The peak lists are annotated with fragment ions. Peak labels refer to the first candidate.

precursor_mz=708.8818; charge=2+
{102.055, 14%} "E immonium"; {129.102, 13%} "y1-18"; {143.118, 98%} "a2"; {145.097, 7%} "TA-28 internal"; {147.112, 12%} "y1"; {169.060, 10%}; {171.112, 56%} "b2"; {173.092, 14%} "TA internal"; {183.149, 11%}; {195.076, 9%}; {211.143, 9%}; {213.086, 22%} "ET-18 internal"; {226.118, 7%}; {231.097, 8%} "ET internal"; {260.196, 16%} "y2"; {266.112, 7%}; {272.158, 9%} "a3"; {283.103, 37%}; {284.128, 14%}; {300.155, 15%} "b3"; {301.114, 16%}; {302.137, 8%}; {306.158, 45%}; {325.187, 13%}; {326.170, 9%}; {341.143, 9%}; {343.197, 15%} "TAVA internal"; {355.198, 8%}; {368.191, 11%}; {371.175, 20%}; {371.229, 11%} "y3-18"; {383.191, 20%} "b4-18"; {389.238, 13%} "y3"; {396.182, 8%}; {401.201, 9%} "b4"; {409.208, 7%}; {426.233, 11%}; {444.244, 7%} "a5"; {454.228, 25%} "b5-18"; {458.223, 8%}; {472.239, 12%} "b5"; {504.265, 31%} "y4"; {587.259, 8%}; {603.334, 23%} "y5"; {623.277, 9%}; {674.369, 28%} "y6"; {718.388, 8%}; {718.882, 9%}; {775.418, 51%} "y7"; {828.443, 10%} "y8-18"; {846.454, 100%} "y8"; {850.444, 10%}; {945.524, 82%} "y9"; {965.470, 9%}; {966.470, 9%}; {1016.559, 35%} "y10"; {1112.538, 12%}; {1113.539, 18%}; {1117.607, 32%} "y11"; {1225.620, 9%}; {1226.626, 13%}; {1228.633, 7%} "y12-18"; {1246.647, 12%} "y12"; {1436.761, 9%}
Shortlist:
1. GIETAVATAVDELK [99%]
Elemental formula: C61H105N15O23
Monoisotopic mass: 1415.7508 Da
Error: -1.2 ppm
Cleavages seen: 12 of 13
Organism: Streptococcus mutans
Precursor neutral mass: 1415.749 Da

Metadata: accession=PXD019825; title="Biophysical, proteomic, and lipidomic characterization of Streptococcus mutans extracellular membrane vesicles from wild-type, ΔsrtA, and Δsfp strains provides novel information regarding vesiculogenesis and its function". The sample was obtained from Streptococcus mutans serotype C. Experimental condition: material: cytoplasmic membrane; medium: Terleckyj defined medium; genotype: sfp deletion. The proteins were cleaved with trypsin. Tandem mass spectra were obtained on Q Exactive HF.